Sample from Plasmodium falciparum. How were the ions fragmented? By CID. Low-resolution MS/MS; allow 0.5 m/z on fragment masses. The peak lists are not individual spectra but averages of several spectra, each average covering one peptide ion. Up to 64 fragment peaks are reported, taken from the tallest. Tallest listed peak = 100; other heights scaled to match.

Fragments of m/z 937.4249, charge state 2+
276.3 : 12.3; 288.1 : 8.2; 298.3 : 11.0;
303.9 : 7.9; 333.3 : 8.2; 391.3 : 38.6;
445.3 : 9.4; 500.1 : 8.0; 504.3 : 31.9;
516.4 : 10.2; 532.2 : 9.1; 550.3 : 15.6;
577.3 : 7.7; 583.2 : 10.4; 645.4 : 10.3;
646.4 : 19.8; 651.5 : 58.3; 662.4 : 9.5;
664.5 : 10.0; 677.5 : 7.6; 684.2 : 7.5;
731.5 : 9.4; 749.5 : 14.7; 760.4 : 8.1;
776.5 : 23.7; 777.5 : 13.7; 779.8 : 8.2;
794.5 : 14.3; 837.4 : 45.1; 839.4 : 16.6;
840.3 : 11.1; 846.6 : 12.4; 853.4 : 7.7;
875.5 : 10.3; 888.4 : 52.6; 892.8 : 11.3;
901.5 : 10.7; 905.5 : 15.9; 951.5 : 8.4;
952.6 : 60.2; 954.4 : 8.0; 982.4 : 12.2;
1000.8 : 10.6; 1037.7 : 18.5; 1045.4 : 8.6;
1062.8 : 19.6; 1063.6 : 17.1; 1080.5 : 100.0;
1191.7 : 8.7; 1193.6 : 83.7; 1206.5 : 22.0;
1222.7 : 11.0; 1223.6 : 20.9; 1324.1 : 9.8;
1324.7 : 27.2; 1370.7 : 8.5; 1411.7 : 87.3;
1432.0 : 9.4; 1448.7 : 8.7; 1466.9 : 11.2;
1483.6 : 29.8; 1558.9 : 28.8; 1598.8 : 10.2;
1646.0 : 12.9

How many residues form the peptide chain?
15 residues.

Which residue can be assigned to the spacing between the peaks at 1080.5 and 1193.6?
The residue matching the gap of 113.1 is leucine or isoleucine (L/I), residue mass 113.1.

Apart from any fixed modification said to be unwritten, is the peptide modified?
No, nothing to report.

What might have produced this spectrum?
NNSFSMLQDWFIDEK, secure, 99%

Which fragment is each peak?
y8	1080.5
y11	1411.7
y9	1193.6
y7	952.6
y5	651.5
y6	837.4
y3	391.3
y4	504.3
y12	1558.9
y10	1324.7
b7-H2O	776.5
b10-NH3	1206.5
b10	1223.6
b9	1037.7
b8-NH3	905.5
b5	550.3
b7	794.5
b7-H2O isotope	777.5
y13	1646.0
y2	276.3
b12-NH3	1466.9
b3-H2O	298.3
b13	1598.8
b6-NH3	664.5
b4-H2O	445.3
b11	1370.7
a3	288.1

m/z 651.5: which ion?
m/z 651.5 is due to y5, that is, the last 5 residues (FIDEK), charge 1+.

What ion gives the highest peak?
The annotation at m/z 1080.5 is y8, which stands for the last 8 residues (QDWFIDEK), charge 1+.

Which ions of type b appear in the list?
b5, b7, b9, b10, b11 and b13.